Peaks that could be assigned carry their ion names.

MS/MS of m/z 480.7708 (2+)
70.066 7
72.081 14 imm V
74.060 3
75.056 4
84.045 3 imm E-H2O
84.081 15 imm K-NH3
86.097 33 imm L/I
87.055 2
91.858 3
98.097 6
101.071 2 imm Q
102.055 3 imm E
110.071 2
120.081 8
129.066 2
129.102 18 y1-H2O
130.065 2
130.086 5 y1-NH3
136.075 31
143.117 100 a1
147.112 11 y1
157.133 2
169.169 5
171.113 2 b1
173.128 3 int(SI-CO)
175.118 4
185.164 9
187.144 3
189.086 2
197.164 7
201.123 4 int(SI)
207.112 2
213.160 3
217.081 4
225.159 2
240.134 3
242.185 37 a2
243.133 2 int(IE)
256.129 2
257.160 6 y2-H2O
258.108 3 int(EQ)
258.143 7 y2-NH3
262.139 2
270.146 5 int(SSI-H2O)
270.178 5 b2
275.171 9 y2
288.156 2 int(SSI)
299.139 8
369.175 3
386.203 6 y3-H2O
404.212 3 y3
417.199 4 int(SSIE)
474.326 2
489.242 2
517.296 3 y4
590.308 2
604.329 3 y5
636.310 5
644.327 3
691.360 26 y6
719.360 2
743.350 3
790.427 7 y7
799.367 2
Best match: (cam)-IVSSIEQK (90%)
Modifications: carbamidomethylation on the N-terminus; Formula: C41H73N11O15; Mass error: -1.8 ppm; Explained intensity: 69%; Cleavages seen: 7 of 7; Order not shown by the fragments: none

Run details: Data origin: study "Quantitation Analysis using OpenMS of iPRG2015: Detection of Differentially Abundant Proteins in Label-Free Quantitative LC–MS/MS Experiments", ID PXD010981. The sample material stems from Saccharomyces cerevisiae. Peptides were generated by digestion with trypsin. Spectra were acquired by HCD fragmentation; the instrument was Q Exactive.